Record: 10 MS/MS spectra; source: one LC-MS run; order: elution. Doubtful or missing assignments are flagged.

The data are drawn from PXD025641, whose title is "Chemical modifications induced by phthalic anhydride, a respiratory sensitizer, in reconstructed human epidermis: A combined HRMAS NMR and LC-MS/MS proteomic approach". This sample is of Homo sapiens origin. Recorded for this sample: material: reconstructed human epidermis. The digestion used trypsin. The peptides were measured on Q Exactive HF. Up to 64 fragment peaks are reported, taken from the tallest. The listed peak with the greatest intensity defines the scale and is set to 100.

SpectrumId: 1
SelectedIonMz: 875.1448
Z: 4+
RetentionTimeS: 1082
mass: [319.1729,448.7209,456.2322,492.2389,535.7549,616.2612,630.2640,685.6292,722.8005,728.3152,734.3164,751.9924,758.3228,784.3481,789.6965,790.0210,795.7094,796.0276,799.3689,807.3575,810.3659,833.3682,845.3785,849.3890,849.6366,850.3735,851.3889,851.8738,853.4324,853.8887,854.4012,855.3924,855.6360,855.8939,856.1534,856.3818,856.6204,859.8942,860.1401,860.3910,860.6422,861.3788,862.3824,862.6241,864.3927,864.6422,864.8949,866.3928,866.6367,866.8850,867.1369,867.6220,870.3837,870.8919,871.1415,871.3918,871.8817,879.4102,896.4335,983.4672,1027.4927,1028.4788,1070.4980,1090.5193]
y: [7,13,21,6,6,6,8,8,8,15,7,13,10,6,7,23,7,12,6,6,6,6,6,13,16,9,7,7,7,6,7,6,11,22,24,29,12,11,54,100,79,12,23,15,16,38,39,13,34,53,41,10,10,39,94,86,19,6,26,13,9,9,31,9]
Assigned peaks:
y3 +GSR: 319.1729
y4 +H: 456.2322
b17++: 859.8942
b21+++: 734.3164
b6-H2O: 630.2640
b14-NH3++: 722.8005
b15-NH3++: 758.3228
b16-H2O++: 807.3575
precursor-H2O++++: 870.3837
b17++ isotope: 860.3910
Putative IDs:
* QSGTHHTESSSHGQAVSSHEQ(+0.98)ARSSPGERHGSR as its M+1 isotope | 15%
* QSGTHHTESSSHGQ(+0.98)AVSSHEQARSSPGERHGSR as its M+1 isotope | 15%
* QSGTHHTESSSHGQAVSSHEQARSSPGERHGSR as its M+2 isotope | 15%
* Q(+0.98)SGTHHTESSSHGQAVSSHEQARSSPGERHGSR as its M+1 isotope | 10%
The 1 Da shift has two readings: isotope or deamidation.

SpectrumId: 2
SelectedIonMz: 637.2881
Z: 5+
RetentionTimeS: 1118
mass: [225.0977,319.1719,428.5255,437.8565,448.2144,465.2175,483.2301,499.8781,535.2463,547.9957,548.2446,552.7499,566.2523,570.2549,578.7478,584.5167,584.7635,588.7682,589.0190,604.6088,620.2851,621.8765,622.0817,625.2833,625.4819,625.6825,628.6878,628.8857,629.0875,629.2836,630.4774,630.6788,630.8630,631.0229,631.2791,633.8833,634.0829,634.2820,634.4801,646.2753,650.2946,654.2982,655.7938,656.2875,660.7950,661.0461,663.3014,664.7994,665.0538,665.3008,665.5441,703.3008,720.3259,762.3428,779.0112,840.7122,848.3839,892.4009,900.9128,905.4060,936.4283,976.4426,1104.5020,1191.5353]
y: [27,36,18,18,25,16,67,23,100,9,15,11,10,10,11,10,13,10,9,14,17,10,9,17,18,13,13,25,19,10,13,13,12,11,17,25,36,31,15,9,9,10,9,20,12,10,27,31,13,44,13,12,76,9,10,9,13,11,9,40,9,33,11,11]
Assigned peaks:
y3 +GSR: 319.1719
y4 +E: 448.2144
y5 +S: 535.2463
y6 +Q: 663.3014
y7 +G: 720.3259
y8 +Q: 848.3839
y9 +G: 905.4060
y10 +A: 976.4426
y11 +Q: 1104.5020
y11++: 552.7499
y12 +S: 1191.5353
y13++ +H: 664.7994
b2 +HS: 225.0977
b12++: 655.7938
b16+++: 566.2523
y6-NH3: 646.2753
y7-NH3: 703.3008
y13-NH3++: 656.2875
b11-NH3++: 578.7478
y13++ isotope: 665.3008
Putative IDs:
* HSGSRHHEASSHADISRHSQAGQGQSEGSR as its M+2 isotope | 70%
* HSGSRHHEASSHADISRHSQ(+0.98)AGQGQSEGSR as its M+1 isotope | 20%
The 1 Da shift has two readings: isotope or deamidation.

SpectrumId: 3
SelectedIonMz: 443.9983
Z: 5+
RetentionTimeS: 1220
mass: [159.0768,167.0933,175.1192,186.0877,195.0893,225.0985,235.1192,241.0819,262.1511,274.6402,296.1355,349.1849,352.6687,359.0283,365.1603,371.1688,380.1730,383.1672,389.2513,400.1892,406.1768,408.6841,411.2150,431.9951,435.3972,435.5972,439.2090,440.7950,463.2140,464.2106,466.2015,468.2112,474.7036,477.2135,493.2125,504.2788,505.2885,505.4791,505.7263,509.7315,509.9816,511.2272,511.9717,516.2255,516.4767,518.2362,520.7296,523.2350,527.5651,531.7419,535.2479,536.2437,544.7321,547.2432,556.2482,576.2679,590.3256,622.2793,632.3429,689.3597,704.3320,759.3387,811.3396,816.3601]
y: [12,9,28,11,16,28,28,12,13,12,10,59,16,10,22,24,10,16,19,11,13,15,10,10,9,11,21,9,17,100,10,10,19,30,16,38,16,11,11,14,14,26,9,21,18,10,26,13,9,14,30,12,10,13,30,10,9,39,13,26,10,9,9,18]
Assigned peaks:
y1 +R: 175.1192
y2 +S: 262.1511
y3 +S: 349.1849
y4 +D: 464.2106
y5 +A: 535.2479
y6 +S: 622.2793
y7 +H: 759.3387
y7++: 380.1730
y8 +G: 816.3601
y8++: 408.6841
y9++ +H: 477.2135
y10++ +S: 520.7296
y11++ +A: 556.2482
y11+++: 371.1688
y15+++: 547.2432
b2 +HP: 235.1192
b4 +GF: 439.2090
b5 +H: 576.2679
b6 +Q: 704.3320
b6++: 352.6687
b8++ +ED: 474.7036
y9-H2O++: 468.2112
a4: 411.2150
AS internal: 159.0768
HG-CO internal: 167.0933
HG internal: 195.0893
SH internal: 225.0985
ASH internal: 296.1355
Putative IDs:
* HPGFHQEDRASHGHSADSSR as its M+1 isotope | 75%
* HPGFHQ(+0.98)EDRASHGHSADSSR | 15%
The 1 Da shift has two readings: isotope or deamidation.

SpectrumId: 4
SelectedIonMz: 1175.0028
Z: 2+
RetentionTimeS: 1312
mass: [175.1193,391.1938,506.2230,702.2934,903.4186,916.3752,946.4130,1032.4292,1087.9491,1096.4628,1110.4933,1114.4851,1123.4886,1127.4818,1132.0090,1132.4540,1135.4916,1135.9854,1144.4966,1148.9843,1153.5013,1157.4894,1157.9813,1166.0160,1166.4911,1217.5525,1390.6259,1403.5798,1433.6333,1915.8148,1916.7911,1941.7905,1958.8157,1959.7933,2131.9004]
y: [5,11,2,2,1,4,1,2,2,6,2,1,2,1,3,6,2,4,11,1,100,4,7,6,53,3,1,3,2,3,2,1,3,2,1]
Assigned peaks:
y1 +R: 175.1193
y3 +SE: 391.1938
y4 +D: 506.2230
y8: 916.3752
y10 +SE: 1132.4540
y12 +RD: 1403.5798
y12++: 702.2934
y19++: 1032.4292
y20++ +Q: 1096.4628
b9: 946.4130
b11 +RD: 1217.5525
b13 +SE: 1433.6333
b18: 1958.8157
b20++ +SE: 1087.9491
b18-NH3: 1941.7905
precursor-NH3++: 1166.4911
Putative IDs:
* R(+0.98)QGSSVSQDRDSEGHSEDSER | 80%
* RQ(+0.98)GSSVSQDRDSEGHSEDSER | 10%
Localization is not certain.

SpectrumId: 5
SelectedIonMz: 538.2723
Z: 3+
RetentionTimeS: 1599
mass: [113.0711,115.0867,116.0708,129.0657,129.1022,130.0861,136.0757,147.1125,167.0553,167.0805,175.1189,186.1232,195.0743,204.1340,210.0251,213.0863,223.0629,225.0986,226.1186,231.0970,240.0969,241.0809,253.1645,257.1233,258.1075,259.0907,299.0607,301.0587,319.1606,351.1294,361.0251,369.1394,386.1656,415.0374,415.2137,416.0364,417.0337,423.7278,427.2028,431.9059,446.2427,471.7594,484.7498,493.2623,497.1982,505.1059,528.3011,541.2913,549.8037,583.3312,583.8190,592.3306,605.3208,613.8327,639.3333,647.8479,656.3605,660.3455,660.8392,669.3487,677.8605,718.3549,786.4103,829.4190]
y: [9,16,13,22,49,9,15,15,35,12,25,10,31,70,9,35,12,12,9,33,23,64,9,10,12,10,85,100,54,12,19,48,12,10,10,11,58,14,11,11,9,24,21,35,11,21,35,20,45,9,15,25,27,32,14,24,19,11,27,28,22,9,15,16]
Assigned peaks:
y1 +K: 147.1125
y2 +G: 204.1340
y3 +D: 319.1606
y7: 829.4190
y7++: 415.2137
y8++ +R: 493.2623
y9++ +L: 549.8037
y10++ +Q: 613.8327
y11++ +Q: 677.8605
b2 +EE: 259.0907
y1-H2O: 129.1022
y1-NH3: 130.0861
y2-H2O: 186.1232
y8-NH3++: 484.7498
y9-NH3++: 541.2913
y10-NH3++: 605.3208
y11-NH3++: 669.3487
b2-H2O: 241.0809
b3-H2O: 369.1394
b4-H2O: 497.1982
a2: 231.0970
EQQ internal: 386.1656
Putative IDs:
* EEQQLRPQQR(+0.98)DGK | 40%
* EEQQLRPQQ(+0.98)RDGK | 25%
* EEQQLRPQ(+0.98)QRDGK | 20%
Localization is not certain.

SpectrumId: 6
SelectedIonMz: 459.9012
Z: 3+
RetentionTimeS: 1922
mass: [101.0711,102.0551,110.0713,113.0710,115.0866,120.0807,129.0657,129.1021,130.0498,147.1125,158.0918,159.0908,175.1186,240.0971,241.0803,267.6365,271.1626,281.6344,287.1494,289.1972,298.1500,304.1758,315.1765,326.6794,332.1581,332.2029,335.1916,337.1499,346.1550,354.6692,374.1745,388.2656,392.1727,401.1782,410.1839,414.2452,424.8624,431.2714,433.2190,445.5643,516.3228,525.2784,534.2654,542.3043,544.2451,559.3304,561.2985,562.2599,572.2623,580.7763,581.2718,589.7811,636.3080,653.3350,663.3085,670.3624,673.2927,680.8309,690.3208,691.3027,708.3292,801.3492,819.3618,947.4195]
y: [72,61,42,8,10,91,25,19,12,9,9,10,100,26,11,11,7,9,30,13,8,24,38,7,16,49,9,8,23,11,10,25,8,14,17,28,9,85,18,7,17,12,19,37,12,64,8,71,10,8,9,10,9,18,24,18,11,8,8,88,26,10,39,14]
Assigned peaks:
y1 +R: 175.1186
y2 +R(+0.98): 332.2029
y3 +V: 431.2714
y4 +Q: 559.3304
b2 +FR: 304.1758
b3 +E: 433.2190
b4 +E: 562.2599
b4++: 281.6344
b5 +E: 691.3027
b5++: 346.1550
b6 +Q: 819.3618
b6++: 410.1839
b7 +Q: 947.4195
y1-NH3: 158.0918
y2-NH3: 315.1765
y3-NH3: 414.2452
y4-NH3: 542.3043
y5-NH3: 670.3624
b2-NH3: 287.1494
b4-H2O: 544.2451
b5-H2O: 673.2927
b5-H2O++: 337.1499
b6-H2O: 801.3492
b6-H2O++: 401.1782
a4: 534.2654
a5: 663.3085
Q immonium: 101.0711
E immonium: 102.0551
F immonium: 120.0807
Putative IDs:
* FREEEQQVR(+0.98)R | 90%

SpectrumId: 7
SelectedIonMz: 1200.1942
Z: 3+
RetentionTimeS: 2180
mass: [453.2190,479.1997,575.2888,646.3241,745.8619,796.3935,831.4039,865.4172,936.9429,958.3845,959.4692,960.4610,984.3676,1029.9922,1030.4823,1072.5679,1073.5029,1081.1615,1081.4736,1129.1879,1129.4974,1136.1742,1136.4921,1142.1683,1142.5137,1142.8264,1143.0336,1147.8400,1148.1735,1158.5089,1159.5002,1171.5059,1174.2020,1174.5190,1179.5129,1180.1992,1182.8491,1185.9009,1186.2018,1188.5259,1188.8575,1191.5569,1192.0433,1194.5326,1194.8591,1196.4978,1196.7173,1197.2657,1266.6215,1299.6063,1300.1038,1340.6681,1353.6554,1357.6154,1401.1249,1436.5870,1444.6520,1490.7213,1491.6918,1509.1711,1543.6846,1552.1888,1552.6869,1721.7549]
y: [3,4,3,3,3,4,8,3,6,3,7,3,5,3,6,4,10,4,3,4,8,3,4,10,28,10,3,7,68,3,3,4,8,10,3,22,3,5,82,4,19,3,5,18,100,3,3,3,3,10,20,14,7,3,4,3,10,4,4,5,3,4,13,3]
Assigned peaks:
y5: 575.2888
y6 +A: 646.3241
y8 +GQ: 831.4039
y9 +Q: 959.4692
y10 +I: 1072.5679
y12 +GH: 1266.6215
y13 +S: 1353.6554
y14 +H: 1490.7213
y14++: 745.8619
y15++ +T: 796.3935
y18++ +GSH: 936.9429
y19++ +W: 1029.9922
y20++ +S: 1073.5029
y22++ +VH: 1191.5569
y24++ +SE: 1299.6063
y29++: 1552.1888
y33+++: 1147.8400
y29-NH3++: 1543.6846
y33+++ isotope: 1148.1735
y24++ isotope: 1300.1038
y29++ isotope: 1552.6869
Putative IDs:
* RGSGHSESSDSEVHSWGSHTHSGHIQGQAGSQQR as its M+1 isotope | 90%

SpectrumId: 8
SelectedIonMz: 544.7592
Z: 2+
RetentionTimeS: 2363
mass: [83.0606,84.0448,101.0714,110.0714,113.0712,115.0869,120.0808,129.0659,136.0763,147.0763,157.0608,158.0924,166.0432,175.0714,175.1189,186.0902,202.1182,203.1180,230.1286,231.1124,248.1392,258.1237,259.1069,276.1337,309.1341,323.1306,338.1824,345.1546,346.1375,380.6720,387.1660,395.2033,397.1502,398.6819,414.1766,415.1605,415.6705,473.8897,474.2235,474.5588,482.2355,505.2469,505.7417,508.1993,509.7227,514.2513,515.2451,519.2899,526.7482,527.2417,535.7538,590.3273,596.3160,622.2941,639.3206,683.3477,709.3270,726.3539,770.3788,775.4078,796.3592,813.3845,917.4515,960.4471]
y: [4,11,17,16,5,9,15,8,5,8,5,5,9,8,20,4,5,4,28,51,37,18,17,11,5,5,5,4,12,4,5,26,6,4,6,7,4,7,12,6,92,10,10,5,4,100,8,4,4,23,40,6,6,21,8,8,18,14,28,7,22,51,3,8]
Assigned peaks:
y1 +R: 175.1189
y2 +Y: 338.1824
y3 +G: 395.2033
y4 +S: 482.2355
y5 +R(+0.98): 639.3206
y6 +S: 726.3539
y7 +S: 813.3845
y8 +F: 960.4471
b2 +QF: 276.1337
y1-NH3: 158.0924
y5-NH3: 622.2941
y6-NH3: 709.3270
y7-NH3: 796.3592
y7-NH3++: 398.6819
b2-H2O: 258.1237
b2-NH3: 259.1069
b3-H2O: 345.1546
b3-NH3: 346.1375
a1: 101.0714
a2: 248.1392
precursor-H2O++: 535.7538
SS-CO internal: 147.0763
SS-H2O internal: 157.0608
SS internal: 175.0714
Q-NH3 immonium: 84.0448
F immonium: 120.0808
Y immonium: 136.0763
Putative IDs:
* QFSSR(+0.98)SGYR | 90%

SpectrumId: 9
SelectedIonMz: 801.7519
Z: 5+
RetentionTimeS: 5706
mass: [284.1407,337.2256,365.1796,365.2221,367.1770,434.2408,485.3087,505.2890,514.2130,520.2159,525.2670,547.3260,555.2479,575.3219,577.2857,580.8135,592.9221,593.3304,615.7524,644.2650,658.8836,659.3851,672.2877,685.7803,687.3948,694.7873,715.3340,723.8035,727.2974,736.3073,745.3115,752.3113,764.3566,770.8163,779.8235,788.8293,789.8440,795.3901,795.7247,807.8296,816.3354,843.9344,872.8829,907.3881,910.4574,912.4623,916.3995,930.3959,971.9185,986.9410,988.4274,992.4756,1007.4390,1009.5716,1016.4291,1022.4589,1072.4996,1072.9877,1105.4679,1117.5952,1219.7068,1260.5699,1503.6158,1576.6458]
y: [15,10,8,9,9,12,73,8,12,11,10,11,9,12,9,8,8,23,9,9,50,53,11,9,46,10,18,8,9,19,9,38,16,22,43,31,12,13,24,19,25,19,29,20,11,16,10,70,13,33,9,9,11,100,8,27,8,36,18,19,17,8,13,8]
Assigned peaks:
y4: 577.2857
y7 +GYL: 910.4574
y11++: 723.8035
y12 +G: 1503.6158
y12++: 752.3113
y13++ +Q: 816.3354
y14++ +L: 872.8829
y16++ +ID: 986.9410
y17++ +A: 1022.4589
b4: 555.2479
b10++: 615.7524
b11++ +G: 644.2650
b12++ +T: 694.7873
b13++ +T: 745.3115
b14 +S: 1576.6458
b14++: 788.8293
b16++ +PW: 930.3959
b18++ +TA: 1016.4291
b19++ +I: 1072.9877
b29+++: 1105.4679
y13-NH3++: 807.8296
b12-H2O++: 685.7803
b13-H2O++: 736.3073
b14-H2O++: 779.8235
b17-H2O++: 971.9185
b18-H2O++: 1007.4390
PW internal: 284.1407
Putative IDs:
* TC(+57.02)HRPSC(+57.02)TTEGTTSPWTAIDLQGSC(+57.02)C(+57.02)EGYLC(+57.02)NRK as its M+1 isotope | 99%

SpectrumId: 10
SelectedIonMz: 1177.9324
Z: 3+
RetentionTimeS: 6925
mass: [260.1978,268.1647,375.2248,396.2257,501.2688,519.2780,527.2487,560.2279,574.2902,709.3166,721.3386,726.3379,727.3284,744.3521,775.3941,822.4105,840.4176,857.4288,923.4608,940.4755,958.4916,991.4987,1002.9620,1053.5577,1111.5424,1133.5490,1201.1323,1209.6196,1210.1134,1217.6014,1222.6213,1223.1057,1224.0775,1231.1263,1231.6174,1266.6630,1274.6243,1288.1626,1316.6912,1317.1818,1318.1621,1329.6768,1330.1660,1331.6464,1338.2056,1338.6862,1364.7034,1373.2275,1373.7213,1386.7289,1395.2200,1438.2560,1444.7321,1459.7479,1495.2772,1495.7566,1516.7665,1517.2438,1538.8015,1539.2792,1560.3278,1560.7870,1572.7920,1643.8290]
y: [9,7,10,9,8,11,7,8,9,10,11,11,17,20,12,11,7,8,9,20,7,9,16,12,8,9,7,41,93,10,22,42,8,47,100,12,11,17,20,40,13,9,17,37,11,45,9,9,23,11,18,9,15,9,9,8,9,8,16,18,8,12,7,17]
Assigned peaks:
y5: 519.2780
y7 +SD: 721.3386
y10 +AAK: 991.4987
y12 +PE: 1217.6014
y13 +G: 1274.6243
y14 +G: 1331.6464
y15 +L: 1444.7321
y16 +Q: 1572.7920
y17 +A: 1643.8290
y17++: 822.4105
y24++: 1231.1263
b5: 501.2688
b7 +NE: 744.3521
b8 +I: 857.4288
b9 +T: 958.4916
y26-NH3++: 1329.6768
b3-H2O: 268.1647
b4-H2O: 396.2257
b7-H2O: 726.3379
b7-NH3: 727.3284
b8-NH3: 840.4176
b9-H2O: 940.4755
b10-H2O: 1053.5577
PVTFE internal: 574.2902
y24++ isotope: 1231.6174
Putative IDs:
* LATQSNEITIPVTFESR(+0.98)AQLGGPEAAKSDETAAK | 40%